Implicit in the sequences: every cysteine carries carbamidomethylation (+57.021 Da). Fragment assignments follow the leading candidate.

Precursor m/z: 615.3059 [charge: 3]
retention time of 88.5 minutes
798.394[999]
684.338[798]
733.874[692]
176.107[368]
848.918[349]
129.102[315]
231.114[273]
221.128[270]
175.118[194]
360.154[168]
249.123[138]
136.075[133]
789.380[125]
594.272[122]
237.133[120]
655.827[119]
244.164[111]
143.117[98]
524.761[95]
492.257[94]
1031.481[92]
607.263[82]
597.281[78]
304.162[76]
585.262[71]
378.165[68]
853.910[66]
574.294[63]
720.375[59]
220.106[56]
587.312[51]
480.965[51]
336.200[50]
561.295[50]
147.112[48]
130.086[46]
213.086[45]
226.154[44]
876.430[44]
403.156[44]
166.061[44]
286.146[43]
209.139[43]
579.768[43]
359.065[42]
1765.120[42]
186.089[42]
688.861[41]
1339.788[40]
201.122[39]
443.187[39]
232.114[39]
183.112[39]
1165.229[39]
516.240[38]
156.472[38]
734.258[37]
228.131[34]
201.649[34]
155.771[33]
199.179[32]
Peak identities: [(175.118, "y1"), (492.257, "y4"), (720.375, "y6"), (524.761, "y9^2+"), (574.294, "y10^2+"), (655.827, "y11^2+"), (684.338, "y12^2+"), (733.874, "y13^2+"), (798.394, "y14^2+"), (848.918, "y15^2+"), (249.123, "b2"), (378.165, "b3"), (1031.481, "y9-NH3"), (789.380, "y14-H2O^2+"), (231.114, "b2-H2O"), (360.154, "b3-H2O"), (516.240, "b5-H2O"), (221.128, "a2"), (136.075, "immonium Y")]
Plausible peptides: {"FTEVGYVGRDVESMVR": 0.99}
Calculated monoisotopic mass: 1842.8934 Da; Share of listed intensity explained: 63%; Bond coverage: 10 of 15; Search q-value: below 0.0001; From protein: ATP-dependent protease ATPase subunit HslU (hslU, A0ABM5LW89); Observed mass: 1842.896 Da

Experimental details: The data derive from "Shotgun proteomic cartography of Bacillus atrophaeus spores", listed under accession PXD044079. Organism(s): Bacillus atrophaeus ATCC 9372. The sample: strain: ATCC 9372; material: spores; extract: SDS-PAGE single band, trypsin digest. The sample was digested using trypsin. MS/MS acquired on Q Exactive HF.